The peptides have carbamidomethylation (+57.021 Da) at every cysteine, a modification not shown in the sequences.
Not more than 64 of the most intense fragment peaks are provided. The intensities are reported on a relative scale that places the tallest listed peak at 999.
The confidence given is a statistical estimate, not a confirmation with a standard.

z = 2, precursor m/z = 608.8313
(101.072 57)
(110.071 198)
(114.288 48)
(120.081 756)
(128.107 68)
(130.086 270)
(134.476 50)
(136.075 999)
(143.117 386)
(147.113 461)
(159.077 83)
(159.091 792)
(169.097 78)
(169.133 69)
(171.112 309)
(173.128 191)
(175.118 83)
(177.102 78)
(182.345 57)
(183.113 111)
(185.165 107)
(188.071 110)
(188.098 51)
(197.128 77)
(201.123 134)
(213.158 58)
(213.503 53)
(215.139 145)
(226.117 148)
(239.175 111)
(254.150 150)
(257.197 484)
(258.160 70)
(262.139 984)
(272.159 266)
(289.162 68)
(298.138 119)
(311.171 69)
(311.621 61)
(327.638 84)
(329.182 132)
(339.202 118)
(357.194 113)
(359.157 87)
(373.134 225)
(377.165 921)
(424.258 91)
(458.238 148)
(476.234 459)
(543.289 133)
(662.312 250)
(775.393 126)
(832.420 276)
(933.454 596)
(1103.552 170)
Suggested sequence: IGITGLWVN(+0.98)DK, almost certain
Modified residues: deamidation on N9
Formula: C56H89N13O17
Backbone bonds with an ion: 8 of 10
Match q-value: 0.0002
From protein: Lipoprotein (HMPREF9195_00144, A0AA87TG13)
Residues: 96-106
Order taken from the database: I1-G2, I3-T4
Peak assignments:
147.113: y1
262.139: y2
377.165: y3
476.234: y4
662.312: y5
775.393: y6
832.420: y7
171.112: b2
130.086: y1-NH3
359.157: y3-H2O
543.289: y10-H2O 2+
424.258: b5-H2O
143.117: a2
159.077: TG internal
197.128: IT-H2O internal
215.139: IT internal
254.150: GIT-H2O internal
272.159: GIT internal
329.182: GITG internal
357.194: GLW internal
458.238: TGLW internal
159.091: imm. W

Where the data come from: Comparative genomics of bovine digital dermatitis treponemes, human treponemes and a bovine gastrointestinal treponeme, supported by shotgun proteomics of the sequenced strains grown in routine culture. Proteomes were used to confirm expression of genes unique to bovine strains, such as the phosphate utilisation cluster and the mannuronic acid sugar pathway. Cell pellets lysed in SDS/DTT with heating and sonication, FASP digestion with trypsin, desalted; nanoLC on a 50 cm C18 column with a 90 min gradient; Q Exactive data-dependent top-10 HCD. The sample: material: cell pellet. Proteins were subjected to digestion with trypsin. The experiment used Q Exactive as its mass spectrometer.